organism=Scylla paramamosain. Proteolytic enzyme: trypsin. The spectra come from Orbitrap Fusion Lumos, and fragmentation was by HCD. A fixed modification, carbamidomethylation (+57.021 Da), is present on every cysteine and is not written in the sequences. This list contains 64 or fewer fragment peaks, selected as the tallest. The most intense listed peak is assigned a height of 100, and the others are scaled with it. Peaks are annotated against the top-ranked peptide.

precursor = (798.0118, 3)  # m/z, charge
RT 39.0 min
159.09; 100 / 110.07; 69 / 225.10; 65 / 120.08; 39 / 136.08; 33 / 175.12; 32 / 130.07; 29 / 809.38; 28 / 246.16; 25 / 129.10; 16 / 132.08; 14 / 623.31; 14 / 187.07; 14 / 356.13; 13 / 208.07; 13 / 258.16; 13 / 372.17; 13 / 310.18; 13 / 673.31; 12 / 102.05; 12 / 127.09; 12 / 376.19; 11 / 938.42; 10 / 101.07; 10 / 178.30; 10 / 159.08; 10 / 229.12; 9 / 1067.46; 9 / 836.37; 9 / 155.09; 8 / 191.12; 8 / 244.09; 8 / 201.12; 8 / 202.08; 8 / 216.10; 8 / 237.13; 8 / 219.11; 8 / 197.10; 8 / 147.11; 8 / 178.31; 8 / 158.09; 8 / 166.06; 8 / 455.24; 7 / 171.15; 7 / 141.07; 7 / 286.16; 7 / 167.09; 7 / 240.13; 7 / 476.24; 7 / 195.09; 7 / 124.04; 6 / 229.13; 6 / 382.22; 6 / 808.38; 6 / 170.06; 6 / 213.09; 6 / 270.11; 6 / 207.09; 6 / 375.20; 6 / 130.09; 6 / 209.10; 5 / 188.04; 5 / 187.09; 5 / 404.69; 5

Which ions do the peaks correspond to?
175.12 [y1 +R]; 246.16 [y2 +A]; 375.20 [y3 +E]; 476.24 [y4 +T]; 623.31 [y5 +F]; 809.38 [y7 +GE]; 938.42 [y8 +E]; 1067.46 [y9 +E]; 219.11 [b2 +AF]; 455.24 [b4 +VH]; 673.31 [b5 +W(diox)]; 836.37 [b6 +Y]; 158.09 [y1-NH3]; 229.13 [y2-NH3]; 191.12 [a2]; 808.38 [a6]; 159.08 [int(GE-CO)]; 187.07 [int(GE)]; 237.13 [int(VH)]; 244.09 [int(GEG)]; 356.13 [int(HW(diox))]; 102.05 [immonium E]; 110.07 [immonium H]; 120.08 [immonium F]; 136.08 [immonium Y]; 159.09 [immonium W]

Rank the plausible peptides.
AFVHW(diox)YVGEGM(ox)EEGEFTEAR, probable

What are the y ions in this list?
y1, y2, y3, y4, y5, y7, y8 and y9.

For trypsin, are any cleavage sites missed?
None were missed.